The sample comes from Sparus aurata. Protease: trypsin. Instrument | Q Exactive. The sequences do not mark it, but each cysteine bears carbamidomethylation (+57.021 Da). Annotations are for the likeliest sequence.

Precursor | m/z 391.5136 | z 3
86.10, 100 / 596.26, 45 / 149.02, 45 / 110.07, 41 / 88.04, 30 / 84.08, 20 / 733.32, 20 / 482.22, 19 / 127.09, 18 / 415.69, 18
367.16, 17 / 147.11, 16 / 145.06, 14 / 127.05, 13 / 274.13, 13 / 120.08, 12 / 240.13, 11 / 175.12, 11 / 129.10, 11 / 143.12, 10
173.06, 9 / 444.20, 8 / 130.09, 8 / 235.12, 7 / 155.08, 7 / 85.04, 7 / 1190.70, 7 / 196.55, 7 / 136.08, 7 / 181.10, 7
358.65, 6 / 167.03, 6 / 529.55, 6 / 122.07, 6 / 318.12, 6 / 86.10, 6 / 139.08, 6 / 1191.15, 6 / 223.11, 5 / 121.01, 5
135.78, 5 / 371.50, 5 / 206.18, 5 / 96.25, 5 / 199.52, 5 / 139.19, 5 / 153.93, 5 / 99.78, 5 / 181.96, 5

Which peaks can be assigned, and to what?
86.10 is imm(L/I), 88.04 is a1, 110.07 is imm(H), 120.08 is imm(F), 127.09 is internal GP-CO, 145.06 is a2, 155.08 is internal GP, 173.06 is b2, 175.12 is y1, 235.12 is internal PH, 318.12 is y2-NH3, 358.65 is y5-NH3++, 367.16 is y5++, 415.69 is y6++, 444.20 is y7++, 482.22 is y3, 596.26 is y4, 733.32 is y5

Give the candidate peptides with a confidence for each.
DGLGPHNFCR 99%

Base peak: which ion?
m/z 86.10 is labelled imm(L/I), which refers to the immonium ion of leucine or isoleucine.

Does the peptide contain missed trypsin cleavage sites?
Missed sites: 0.

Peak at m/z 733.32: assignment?
The peak at m/z 733.32 is assigned to y5, which represents the last 5 residues (HNFCR), charge 1+.

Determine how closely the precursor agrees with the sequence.
m/z calculated: 391.5137. Resulting error: -0.3 ppm.